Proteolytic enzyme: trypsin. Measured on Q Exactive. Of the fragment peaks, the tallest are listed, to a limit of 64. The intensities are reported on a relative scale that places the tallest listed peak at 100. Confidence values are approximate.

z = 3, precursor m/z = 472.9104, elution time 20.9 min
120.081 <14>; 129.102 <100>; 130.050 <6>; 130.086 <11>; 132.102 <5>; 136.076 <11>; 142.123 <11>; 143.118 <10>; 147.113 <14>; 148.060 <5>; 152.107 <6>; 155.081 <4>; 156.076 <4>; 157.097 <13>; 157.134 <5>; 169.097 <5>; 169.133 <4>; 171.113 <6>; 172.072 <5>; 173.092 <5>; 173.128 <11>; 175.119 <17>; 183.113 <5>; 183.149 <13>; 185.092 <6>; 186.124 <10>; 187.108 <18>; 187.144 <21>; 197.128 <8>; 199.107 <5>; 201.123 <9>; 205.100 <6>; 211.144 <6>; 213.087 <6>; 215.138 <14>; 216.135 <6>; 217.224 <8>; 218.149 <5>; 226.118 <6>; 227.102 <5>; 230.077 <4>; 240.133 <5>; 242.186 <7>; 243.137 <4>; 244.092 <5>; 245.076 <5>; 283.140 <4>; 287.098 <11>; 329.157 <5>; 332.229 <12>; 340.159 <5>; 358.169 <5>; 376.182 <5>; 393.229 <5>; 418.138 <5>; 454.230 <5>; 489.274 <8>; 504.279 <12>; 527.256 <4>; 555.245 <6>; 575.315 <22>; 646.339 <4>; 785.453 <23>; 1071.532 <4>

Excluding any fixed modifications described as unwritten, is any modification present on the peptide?
Nope.

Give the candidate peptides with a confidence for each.
LTMGGGDPLAGDGKK [99%]

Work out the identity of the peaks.
129.102: y1-H2O, 130.086: y1-NH3, 147.113: y1, 172.072: int GGG, 187.144: a2, 197.128: b2-H2O, 215.138: b2, 230.077: int GGD, 244.092: int AGD, 287.098: int GGGD, 332.229: y3, 358.169: int GDGK, 393.229: y8(2+), 454.230: int PLAGD, 504.279: y5, 575.315: y6, 785.453: y8